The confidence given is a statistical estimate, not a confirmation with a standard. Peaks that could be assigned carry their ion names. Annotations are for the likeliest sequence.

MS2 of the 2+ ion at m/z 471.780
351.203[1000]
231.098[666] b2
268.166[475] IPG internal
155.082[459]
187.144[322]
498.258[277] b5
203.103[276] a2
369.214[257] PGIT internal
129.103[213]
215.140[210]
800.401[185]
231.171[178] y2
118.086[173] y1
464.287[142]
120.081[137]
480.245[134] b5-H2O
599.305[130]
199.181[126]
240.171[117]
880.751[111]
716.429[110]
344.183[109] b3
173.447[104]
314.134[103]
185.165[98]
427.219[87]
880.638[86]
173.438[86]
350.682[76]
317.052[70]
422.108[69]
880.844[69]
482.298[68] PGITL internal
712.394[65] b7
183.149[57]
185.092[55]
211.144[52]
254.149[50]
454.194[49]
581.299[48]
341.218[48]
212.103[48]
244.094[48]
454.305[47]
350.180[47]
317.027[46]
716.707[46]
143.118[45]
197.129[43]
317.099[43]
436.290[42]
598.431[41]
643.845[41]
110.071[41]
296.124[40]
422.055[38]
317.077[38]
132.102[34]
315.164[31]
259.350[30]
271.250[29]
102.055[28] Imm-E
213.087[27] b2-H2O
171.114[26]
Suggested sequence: TEIPGITLV, confident, 98%
Modifications: none
Chemical formula: C43H75N9O14
Calculated monoisotopic mass: 941.5433 Da
Intensity explained: 34%
Protein: Gamma-secretase-activating protein (GSAP, A4D1B5)
Species: Homo sapiens
Precursor neutral mass: 941.545 Da
Order not shown by the fragments: T1-E2, P4-G5, I6-T7

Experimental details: Sample source (organism): Homo sapiens. Which protease was used? None; the peptides were measured undigested. Spectrometer: Orbitrap Fusion.